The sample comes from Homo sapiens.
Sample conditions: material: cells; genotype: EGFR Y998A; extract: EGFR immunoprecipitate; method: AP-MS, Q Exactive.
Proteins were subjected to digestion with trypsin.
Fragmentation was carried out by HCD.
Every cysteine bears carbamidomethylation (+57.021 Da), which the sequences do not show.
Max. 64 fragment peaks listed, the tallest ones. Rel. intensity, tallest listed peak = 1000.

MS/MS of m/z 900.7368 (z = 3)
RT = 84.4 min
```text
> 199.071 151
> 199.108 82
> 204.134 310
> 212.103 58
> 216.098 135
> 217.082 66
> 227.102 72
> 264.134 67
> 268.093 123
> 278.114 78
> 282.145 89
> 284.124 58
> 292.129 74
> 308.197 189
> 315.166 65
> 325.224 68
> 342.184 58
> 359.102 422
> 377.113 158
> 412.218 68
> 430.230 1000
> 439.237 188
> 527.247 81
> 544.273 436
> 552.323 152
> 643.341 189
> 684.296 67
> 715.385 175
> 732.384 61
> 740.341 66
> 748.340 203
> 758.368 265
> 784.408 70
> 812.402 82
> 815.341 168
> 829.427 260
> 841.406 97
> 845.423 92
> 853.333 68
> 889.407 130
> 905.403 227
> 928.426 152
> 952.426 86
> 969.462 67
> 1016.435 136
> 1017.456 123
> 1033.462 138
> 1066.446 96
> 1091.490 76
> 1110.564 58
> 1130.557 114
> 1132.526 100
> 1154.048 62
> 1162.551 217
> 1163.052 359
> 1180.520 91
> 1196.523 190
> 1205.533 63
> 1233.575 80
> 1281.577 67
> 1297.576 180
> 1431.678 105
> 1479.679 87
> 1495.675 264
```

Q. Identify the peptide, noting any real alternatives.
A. DTCPPLMLYNPTTYQM[+15.9949]DVNPEGK [near certain, 99%]

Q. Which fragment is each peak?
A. [(430.230, "y4+"), (544.273, "y5+"), (359.102, "b3-H2O+"), (1163.052, "y20++ 13C"), (204.134, "y2+"), (758.368, "y7+"), (1495.675, "y13+"), (905.403, "y8+"), (1162.551, "y20++"), (748.340, "y13++"), (1196.523, "y10+"), (308.197, "PPL internal"), (643.341, "y6+"), (439.237, "PPLM internal"), (1297.576, "y11+"), (715.385, "PPLMLY internal"), (815.341, "b7+"), (377.113, "b3+"), (928.426, "b8+"), (552.323, "PPLML internal"), (199.071, "b2-H2O+"), (1033.462, "y9+"), (1016.435, "y9-NH3+"), (1130.557, "y20-CH4SO++"), (1431.678, "y13-CH4SO+"), (1132.526, "y10-CH4SO+"), (841.406, "y8-CH4SO+"), (199.108, "PT internal"), (527.247, "y5-NH3+"), (1233.575, "y11-CH4SO+"), (278.114, "YN internal"), (1091.490, "b9+"), (292.129, "YQ internal"), (227.102, "PE internal"), (412.218, "y4-H2O+"), (264.134, "YQ-CO internal"), (684.296, "b6+"), (969.462, "y9-CH4SO+"), (217.082, "b2+"), (315.166, "y3-H2O+"), (1205.533, "b10+"), (212.103, "NP internal"), (284.124, "PEG internal"), (342.184, "PLM internal")]

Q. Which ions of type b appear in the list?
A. b2, b3, b6, b7, b8, b9 and b10.

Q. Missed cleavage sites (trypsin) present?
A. Missed cleavages: none.

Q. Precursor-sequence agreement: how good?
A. A theoretical m/z of 900.7379 puts the error at -1.2 ppm.

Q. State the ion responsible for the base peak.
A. The ion observed at m/z 430.230 is y4+. It represents the last 4 residues (PEGK), charge 1+.